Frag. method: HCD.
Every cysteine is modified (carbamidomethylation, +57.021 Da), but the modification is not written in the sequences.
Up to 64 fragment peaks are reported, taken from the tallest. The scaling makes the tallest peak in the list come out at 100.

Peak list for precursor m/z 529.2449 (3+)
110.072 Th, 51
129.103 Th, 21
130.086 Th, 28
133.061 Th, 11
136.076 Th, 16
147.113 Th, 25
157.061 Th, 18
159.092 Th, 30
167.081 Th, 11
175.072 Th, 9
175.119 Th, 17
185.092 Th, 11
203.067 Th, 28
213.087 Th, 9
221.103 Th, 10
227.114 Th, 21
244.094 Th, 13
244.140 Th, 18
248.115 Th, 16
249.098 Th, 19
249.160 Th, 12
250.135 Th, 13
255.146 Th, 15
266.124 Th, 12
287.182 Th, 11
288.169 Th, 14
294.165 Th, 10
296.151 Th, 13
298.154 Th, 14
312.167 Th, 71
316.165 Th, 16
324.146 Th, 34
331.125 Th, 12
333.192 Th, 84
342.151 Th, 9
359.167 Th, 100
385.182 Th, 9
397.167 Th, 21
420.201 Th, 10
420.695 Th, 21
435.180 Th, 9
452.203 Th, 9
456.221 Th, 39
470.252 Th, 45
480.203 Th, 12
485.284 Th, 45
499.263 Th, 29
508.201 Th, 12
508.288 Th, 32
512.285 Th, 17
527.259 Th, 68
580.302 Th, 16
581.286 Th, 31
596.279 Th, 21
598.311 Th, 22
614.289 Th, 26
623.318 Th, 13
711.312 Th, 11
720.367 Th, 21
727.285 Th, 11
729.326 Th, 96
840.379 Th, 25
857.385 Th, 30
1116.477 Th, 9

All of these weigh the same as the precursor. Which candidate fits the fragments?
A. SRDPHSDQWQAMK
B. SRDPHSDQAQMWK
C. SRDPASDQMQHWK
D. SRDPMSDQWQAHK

C, peptide SRDPASDQMQHWK. Ion types: b and y; matched: 5 for A, 6 for B, 11 for C and 5 for D.

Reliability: 0.99
Identified fragments: 359.167 b3+ | 333.192 y2+ | 527.259 b5+ | 110.072 Imm-H | 470.252 y3+ | 456.221 b4+ | 324.146 internal HW | 581.286 y4-NH3+ | 857.385 b8+ | 159.092 Imm-W | 499.263 a5+ | 130.086 y1-NH3+ | 203.067 internal SD | 614.289 b6+ | 147.113 y1+ | 840.379 y6-NH3+ | 598.311 y4+ | 129.103 y1-H2O+ | 420.695 y6-NH3++ | 227.114 b2-NH3+ | 397.167 internal MQH | 596.279 b6-H2O+ | 244.140 b2+ | 580.302 y4-H2O+ | 316.165 y2-NH3+ | 244.094 internal DQ | 296.151 internal HW-CO | 331.125 internal SDQ | 266.124 internal QH | 185.092 internal DP-CO | 711.312 b7-H2O+ | 213.087 internal DP | 175.072 internal SD-CO | 1116.477 b10+ | 452.203 internal QHW